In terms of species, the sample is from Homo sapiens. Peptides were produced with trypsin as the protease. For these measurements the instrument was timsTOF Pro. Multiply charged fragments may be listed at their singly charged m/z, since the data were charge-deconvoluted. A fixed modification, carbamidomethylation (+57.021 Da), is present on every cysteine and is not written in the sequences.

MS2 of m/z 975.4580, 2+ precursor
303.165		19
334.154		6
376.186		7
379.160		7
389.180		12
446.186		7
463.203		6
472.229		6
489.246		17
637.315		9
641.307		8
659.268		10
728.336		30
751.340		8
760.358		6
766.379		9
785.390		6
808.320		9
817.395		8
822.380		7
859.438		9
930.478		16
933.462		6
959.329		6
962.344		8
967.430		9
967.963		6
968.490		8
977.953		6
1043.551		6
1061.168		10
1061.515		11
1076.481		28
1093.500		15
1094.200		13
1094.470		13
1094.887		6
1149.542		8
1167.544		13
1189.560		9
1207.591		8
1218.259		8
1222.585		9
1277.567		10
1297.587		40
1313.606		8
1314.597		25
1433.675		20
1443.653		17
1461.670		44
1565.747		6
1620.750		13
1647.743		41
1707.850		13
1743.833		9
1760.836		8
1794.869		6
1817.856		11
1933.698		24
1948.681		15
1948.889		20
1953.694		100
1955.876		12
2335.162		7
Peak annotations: {"y3": 303.165, "EFW internal": 463.203, "y4": 489.246, "b6": 641.307, "b7": 728.336, "b12-H2O": 1167.544, "y11": 1222.585, "b13": 1314.597, "a14": 1433.675, "b14-H2O": 1443.653, "b14": 1461.670, "b15": 1647.743, "b16": 1760.836, "b17": 1817.856}
Suggested sequence: EGFGHLSPTGTTEFWLGN, 90%
Mods: none
Formula: C89H124N22O28
Explained intensity: 31%
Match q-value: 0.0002
Protein: Fibrinogen gamma chain (FGG, P02679)
Residues: 239-256
Neutral mass: 1948.901 Da
Specificity: one end was not made by the enzyme
Order not shown by the fragments: E1-L6, P8-E13